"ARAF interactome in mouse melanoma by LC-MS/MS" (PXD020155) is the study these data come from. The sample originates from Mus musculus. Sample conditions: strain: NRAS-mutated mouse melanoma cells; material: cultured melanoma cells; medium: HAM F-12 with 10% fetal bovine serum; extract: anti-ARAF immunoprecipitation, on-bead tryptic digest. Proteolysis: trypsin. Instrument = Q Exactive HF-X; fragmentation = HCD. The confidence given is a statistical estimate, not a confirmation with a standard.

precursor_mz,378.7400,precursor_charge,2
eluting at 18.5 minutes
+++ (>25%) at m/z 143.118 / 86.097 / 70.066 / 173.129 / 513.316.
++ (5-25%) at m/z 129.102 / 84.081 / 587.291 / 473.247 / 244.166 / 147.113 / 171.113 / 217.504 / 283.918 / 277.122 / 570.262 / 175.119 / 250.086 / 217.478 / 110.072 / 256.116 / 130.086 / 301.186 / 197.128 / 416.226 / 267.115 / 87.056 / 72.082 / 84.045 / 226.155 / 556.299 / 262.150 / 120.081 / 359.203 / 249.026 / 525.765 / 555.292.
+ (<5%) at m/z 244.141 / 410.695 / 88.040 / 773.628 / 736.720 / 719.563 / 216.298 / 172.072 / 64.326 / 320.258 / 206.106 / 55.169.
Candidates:
1) SRVLGPK | fairly high
Molecular formula: C33H61N11O9 | Calculated mass: 755.4654 Da | Intensity explained: 34% | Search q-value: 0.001 | Neutral mass: 755.465 Da | Residues whose order the peaks leave open: S1-R2, V3-L4
Interpreted peaks: y1 147.113; y2 244.166; y3 301.186; b2 244.141; b5 513.316; y1-H2O 129.102; y1-NH3 130.086; y2-H2O 226.155; P immonium 70.066; V immonium 72.082; K-NH3 immonium 84.081; L/I immonium 86.097
Apparently also in the isolation window: GINGGPSR [z=2] - b2 171.113; y1 175.119; y2 262.150; y3 359.203; y4 416.226; y5 473.247; y6 587.291